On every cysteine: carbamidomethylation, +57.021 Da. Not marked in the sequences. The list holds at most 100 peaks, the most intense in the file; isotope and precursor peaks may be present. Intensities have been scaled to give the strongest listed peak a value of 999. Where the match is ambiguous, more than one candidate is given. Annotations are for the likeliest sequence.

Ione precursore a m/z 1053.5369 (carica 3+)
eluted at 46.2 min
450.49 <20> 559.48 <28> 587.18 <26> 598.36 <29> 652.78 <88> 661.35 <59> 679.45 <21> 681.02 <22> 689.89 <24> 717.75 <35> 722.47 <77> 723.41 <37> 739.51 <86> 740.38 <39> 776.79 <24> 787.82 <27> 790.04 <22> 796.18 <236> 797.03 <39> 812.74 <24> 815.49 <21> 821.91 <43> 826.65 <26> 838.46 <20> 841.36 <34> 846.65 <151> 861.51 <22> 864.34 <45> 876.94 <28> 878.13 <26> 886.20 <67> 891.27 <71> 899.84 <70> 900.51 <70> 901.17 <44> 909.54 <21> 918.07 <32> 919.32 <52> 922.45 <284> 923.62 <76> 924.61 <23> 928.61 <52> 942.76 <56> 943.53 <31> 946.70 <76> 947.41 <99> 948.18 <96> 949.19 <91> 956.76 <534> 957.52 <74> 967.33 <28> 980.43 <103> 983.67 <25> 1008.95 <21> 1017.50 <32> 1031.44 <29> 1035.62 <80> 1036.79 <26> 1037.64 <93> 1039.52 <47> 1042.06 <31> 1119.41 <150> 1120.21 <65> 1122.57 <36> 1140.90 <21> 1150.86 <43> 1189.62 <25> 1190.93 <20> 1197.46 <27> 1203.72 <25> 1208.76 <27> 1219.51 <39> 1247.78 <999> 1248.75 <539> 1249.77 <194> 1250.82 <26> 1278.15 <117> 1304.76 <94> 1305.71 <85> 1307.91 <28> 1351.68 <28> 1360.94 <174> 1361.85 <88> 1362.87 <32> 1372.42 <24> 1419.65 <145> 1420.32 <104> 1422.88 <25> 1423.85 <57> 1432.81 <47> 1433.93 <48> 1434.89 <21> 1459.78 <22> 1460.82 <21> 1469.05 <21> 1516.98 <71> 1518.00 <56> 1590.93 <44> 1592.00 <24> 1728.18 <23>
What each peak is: 1247.78 y11; 1248.75 y11 isotope; 956.76 b18^2+; 922.45 y8; 1360.94 y12; 1119.41 b21^2+; 1419.65 y26^2+; 1278.15 y23^2+; 980.43 y27^3+; 1304.76 b12; 1037.64 y9; 652.78 b12^2+; 1361.85 y12 isotope; 1305.71 b12 isotope; 722.47 y6; 923.62 y8 isotope; 1516.98 y14; 1518.00 y14 isotope; 1433.93 b13 isotope; 1432.81 b13; 1150.86 y10; 723.41 y6 isotope; 559.48 y5; 1189.62 b11
Best hit: GYTPADANKRDDQPIGVIPIDSIYTPVSR - confident, 99%
PTMs: none | Chemical formula: C139H220N38O46 | Calculated monoisotopic mass: 3157.6044 Da | Precursor mass error: -4.9 ppm | Matched intensity: 54% | Source protein: DNA-directed RNA polymerase subunit alpha (rpoA, P20429) | Residues: 147-175 | Species: Bacillus subtilis | Residues whose order the peaks leave open: G1-Y2, P4-D6, A7-D11, P14-I15, G16-V17, S22-I23, T25-R29

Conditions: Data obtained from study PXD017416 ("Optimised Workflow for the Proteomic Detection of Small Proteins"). The origin of the sample is Bacillus subtilis subsp. subtilis str. 168. Recorded for this sample: strain: 168 trp+; material: cells (intracellular proteins); extract: Arg-C digest; method: LTQ Orbitrap Elite, CID. The fragmentation method was CID. The fragment scans are low resolution (about ±0.5 m/z).